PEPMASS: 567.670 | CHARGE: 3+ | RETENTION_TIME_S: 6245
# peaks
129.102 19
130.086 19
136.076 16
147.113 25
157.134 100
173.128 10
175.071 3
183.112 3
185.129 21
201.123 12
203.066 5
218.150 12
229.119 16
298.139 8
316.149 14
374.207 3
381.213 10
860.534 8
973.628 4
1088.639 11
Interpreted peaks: {"147.11": "y1 +K", "218.15": "y2 +A", "381.21": "y3 +Y", "860.53": "y7", "973.63": "y8 +L", "1088.64": "y9 +D", "185.13": "b2 +AI", "129.10": "y1-H2O", "130.09": "y1-NH3", "201.12": "y2-NH3", "157.13": "a2", "175.07": "internal-DS-CO", "203.07": "internal-DS", "229.12": "internal-ID", "298.14": "internal-IDS-H2O", "316.15": "internal-IDS", "374.21": "internal-PIY", "136.08": "Imm-Y"}
Peptide call: AIIDSLDLLRPIYAK
Estimated confidence: very high, 99%
Modifications: none; Molecular formula: C79H133N19O22; Calculated mass: 1699.9873 Da; Matched intensity: 96%; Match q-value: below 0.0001; Stretches of unproven order: A1-I2, I3-L6, L9-I12

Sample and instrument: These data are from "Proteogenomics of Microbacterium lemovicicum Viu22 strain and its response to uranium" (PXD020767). The sample was taken from Microbacterium sp. LEw-1055. The digest was prepared with trypsin. These spectra were measured on Q Exactive HF.